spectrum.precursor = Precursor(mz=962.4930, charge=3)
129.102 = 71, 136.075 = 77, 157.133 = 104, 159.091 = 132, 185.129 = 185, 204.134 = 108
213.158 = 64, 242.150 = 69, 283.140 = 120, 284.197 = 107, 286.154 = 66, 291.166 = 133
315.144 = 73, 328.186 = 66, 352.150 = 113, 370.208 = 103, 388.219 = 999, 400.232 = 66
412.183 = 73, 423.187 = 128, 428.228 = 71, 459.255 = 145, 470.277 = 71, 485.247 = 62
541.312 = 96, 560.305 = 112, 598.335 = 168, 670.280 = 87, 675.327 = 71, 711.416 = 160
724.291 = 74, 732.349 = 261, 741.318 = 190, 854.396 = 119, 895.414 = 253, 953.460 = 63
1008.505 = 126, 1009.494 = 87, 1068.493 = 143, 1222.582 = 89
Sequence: AIVWAGLPGQESGNALVDVIYGDTAPSGK, firm
Modifications: none | Calculated mass: 2884.4607 Da | Precursor error: -1.2 ppm | Cleavages seen: 16 of 28 | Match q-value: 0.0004 | Measured neutral mass: 2884.457 Da | Residues the ladder does not order: A1-I2, P8-V17, D18-V19, G28-K29
Interpreted peaks: 388.219 [y4] | 732.349 [y8] | 895.414 [y9] | 185.129 [b2] | 598.335 [b6] | 711.416 [b7] | 459.255 [y5] | 291.166 [y3] | 159.091 [immonium W] | 1008.505 [y10] | 283.140 [PGQ internal] | 560.305 [y6] | 204.134 [y2] | 284.197 [b3] | 157.133 [a2] | 370.208 [y4-H2O] | 541.312 [b5] | 1222.582 [y12] | 136.075 [immonium Y] | 412.183 [PGQE internal] | 315.144 [WAG internal] | 428.228 [WAGL internal] | 470.277 [b4] | 129.102 [y1-H2O] | 675.327 [y7] | 242.150 [AGL internal] | 328.186 [LVD internal] | 286.154 [VW internal] | 213.158 [IV internal]

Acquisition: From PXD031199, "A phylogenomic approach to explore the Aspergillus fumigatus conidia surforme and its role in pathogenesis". Proteolytic enzyme: trypsin. Note that the instrument was Q Exactive HF.